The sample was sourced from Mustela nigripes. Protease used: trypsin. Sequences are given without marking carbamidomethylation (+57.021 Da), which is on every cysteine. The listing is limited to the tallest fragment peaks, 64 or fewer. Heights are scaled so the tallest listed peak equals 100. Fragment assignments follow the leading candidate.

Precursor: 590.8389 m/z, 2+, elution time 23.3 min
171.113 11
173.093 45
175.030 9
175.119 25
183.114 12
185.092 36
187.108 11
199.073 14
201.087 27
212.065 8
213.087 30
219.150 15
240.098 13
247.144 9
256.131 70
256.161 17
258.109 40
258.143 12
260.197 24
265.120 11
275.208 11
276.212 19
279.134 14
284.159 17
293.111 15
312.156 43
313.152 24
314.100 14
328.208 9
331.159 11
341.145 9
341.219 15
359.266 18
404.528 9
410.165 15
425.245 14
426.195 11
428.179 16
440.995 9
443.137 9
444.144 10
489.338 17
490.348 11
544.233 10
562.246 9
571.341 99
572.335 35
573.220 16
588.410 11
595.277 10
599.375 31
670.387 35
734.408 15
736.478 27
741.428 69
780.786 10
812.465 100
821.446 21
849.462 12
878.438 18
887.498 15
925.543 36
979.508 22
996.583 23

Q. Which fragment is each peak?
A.
y1 175.12
b2 185.09
b3 256.13
y6 670.39
y7 741.43
y8 812.47
y9 925.54
y10 996.58

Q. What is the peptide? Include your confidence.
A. SPALAAVGPIER
Confidence in the match: 0.99

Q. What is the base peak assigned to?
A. mz=812.465; ion=y8; description=the last 8 residues (AAVGPIER), charge 1+

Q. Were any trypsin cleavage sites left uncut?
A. No site was missed.

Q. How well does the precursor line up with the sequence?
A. The theoretical m/z is 590.8379, which gives an error of +1.8 ppm.